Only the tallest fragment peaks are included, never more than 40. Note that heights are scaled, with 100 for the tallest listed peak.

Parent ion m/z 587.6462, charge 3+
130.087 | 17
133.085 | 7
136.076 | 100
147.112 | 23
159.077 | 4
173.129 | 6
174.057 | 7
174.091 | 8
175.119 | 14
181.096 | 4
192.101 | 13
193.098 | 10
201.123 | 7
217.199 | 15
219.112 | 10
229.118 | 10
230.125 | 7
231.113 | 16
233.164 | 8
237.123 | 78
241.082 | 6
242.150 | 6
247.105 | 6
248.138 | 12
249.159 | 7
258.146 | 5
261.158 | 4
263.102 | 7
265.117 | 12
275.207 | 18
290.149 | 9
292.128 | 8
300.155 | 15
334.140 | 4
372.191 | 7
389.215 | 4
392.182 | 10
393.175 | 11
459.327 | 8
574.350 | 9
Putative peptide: TYQFLQEYLDAIKK selected as M+1
Probability: 0.90
Next best: n/a
PTMs: none
Bonds covered: 6 of 13
Protein: Serpin B4 (SERPINB4, P48594)
Residues: 112-125
Neutral mass: 1759.917 Da (M+1 peak)
Peak assignments:
y1+ 147.112
y2+ 275.207
y4+ 459.327
y5+ 574.350
b2+ 265.117
b3+ 393.175
y1-NH3+ 130.087
b2-H2O+ 247.105
a2+ 237.123
int. LD-CO 201.123
int. LD 229.118
int. FL-CO 233.164
int. LQ 242.150
int. FL 261.158
int. YQ 292.128
int. LDA 300.155
int. QFL 389.215
int. YLD 392.182
immonium Y 136.076

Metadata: The sample was taken from Homo sapiens. Recorded for this sample: material: aqueous humor; method: label-free shotgun LC-MS/MS, Q Exactive. The proteins were cleaved with trypsin. Peptides were fragmented with HCD.